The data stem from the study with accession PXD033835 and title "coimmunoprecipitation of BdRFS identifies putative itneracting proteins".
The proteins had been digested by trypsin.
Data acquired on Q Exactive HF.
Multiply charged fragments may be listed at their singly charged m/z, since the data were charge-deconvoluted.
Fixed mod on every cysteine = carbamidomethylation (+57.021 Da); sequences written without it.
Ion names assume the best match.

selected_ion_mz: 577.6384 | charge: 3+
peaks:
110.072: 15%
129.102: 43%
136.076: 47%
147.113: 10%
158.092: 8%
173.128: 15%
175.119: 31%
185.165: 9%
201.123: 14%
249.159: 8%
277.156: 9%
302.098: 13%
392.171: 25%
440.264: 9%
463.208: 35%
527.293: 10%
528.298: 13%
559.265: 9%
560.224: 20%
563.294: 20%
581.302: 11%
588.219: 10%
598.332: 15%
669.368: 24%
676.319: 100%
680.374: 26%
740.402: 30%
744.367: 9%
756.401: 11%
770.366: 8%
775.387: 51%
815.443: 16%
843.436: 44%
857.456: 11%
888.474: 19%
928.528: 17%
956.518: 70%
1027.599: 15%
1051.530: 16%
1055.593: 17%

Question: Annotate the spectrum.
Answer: 676.319 [y6], 956.518 [b8], 775.387 [y7], 136.076 [Imm-Y], 843.436 [b7], 463.208 [y4], 175.119 [y1], 680.374 [b6], 392.171 [y3], 560.224 [y5-17], 563.294 [b5-18], 888.474 [y8], 928.528 [a8], 1055.593 [b9], 815.443 [a7], 1051.530 [y9], 110.072 [Imm-H], 1027.599 [a9], 173.128 [a2], 201.123 [b2], 528.298 [b9^2], 581.302 [b5], 277.156 [int. YL], 249.159 [int. YL-28], 158.092 [y1-17]

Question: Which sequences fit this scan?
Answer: VTDKHVYLVVNAGCR
Conf.: 0.99